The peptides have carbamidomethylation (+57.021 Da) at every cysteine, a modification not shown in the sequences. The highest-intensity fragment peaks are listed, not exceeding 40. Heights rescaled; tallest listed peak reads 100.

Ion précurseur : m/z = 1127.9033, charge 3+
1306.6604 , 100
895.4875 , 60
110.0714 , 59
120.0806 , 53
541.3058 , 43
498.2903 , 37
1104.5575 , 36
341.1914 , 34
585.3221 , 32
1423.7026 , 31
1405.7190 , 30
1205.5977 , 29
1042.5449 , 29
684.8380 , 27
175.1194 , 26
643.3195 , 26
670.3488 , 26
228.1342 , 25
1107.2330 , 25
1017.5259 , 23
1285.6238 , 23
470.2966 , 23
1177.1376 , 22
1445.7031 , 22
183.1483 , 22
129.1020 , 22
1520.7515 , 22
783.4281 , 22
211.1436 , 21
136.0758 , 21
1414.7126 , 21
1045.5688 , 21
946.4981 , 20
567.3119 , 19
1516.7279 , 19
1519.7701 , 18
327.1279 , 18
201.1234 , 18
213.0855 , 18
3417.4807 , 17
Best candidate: LPSTVSPNVFNETEFSLNVTTSAYLESLHGK
P(correct): 0.98
Chemical formula: C151H233N37O51
Mass error: +3.1 ppm
Intensity explained: 73%
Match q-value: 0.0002
Protein's organism: Homo sapiens
Order not shown by the fragments: L1-P2, S3-V5, P7-V9, N11-E12, T13-L17, S27-L28, H29-K31
Marked peaks:
ion	m/z
immonium H	110.0714
immonium F	120.0806
y_1-H2O+	129.1020
immonium Y	136.0758
a_2+	183.1483
internal TV	201.1234
b_2+	211.1436
internal LN	228.1342
y_3+	341.1914
a_5+	470.2966
b_5+	498.2903
y_5+	541.3058
b_6-H2O+	567.3119
b_6+	585.3221
y_6+	670.3488
y_7+	783.4281
b_9+	895.4875
y_8+	946.4981
y_9+	1017.5259
b_10+	1042.5449
y_10+	1104.5575
y_11+	1205.5977
b_12+	1285.6238
y_12+	1306.6604
y_13+	1405.7190
y_14+	1519.7701

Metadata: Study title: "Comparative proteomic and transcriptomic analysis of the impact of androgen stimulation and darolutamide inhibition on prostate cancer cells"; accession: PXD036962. Organism: Homo sapiens. Recorded for this sample: strain: VCaP; material: prostate cancer cell line. Protein digestion was performed with trypsin. Fragmentation by HCD; spectra measured on Q Exactive Plus.